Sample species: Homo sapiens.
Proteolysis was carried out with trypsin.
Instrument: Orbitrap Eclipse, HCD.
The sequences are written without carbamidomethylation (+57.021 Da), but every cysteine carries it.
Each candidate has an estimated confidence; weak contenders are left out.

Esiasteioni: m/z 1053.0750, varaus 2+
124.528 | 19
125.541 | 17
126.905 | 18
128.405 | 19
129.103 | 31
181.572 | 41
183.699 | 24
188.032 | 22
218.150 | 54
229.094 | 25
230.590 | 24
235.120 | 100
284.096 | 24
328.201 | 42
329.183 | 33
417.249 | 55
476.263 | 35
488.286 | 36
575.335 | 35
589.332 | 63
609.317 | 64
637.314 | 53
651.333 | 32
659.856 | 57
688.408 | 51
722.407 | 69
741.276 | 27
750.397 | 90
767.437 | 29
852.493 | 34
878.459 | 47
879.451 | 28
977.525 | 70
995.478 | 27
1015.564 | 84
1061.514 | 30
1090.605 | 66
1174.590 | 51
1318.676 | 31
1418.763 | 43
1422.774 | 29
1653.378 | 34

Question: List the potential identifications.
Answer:
* [Gln->pyro-Glu]-QKYPHLQVIGGNVVTAAQAK, probability 0.90

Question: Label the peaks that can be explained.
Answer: 218.150: y2+, 417.249: y4+, 488.286: y5+, 589.332: y6+, 688.408: y7+, 1015.564: y11+, 637.314: b5+, 750.397: b6+, 878.459: b7+, 977.525: b8+, 1090.605: b9+, 1318.676: b12+, 659.856: b12++, 129.103: y1-H2O+, 328.201: y3-H2O+, 329.183: y3-NH3+, 651.333: b12-NH3++, 609.317: a5+, 722.407: a6+, 229.094: internal GGN, 235.120: internal PH, 476.263: internal PHLQ, 575.335: internal PHLQV

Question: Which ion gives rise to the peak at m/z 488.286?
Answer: The signal at m/z 488.286 is annotated y5+: the last 5 residues (AAQAK), charge 1+.

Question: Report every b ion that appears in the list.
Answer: b5, b6, b7, b8, b9 and b12.

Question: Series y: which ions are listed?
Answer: y2, y4, y5, y6, y7 and y11.

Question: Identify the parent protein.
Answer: Inosine-5'-monophosphate dehydrogenase 1 (IMPDH1, P20839), residues 292 to 311.